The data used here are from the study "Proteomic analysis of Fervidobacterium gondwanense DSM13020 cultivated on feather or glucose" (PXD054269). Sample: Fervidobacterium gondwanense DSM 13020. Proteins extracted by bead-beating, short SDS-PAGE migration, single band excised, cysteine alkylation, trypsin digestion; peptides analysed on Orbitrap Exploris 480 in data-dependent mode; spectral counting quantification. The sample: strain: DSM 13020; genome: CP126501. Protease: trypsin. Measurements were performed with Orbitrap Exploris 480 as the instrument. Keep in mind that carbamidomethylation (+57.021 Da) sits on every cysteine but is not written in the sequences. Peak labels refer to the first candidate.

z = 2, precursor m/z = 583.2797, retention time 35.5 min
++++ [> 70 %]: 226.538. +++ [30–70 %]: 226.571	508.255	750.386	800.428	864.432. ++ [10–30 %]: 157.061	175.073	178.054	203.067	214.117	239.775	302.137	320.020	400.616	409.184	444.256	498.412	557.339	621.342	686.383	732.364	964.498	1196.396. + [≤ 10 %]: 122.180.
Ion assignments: 409.18 y3 | 508.26 y4 | 621.34 y5 | 750.39 y6 | 864.43 y7 | 203.07 b2 | 302.14 b3 | 444.26 y4-CH4SO | 686.38 y6-CH4SO | 732.36 y6-H2O | 800.43 y7-CH4SO | 175.07 a2
Call: SDVNELVM(ox)SR
Match confidence: secure
Calculated monoisotopic mass: 1164.5445 Da
Bonds covered: 6 of 9
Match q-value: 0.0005
Protein: Carbohydrate ABC transporter substrate-binding protein, CUT1 family (SAMN02745226_01831, A0A1M7TCI3)
Protein positions: 325-334
Precursor neutral mass: 1164.545 Da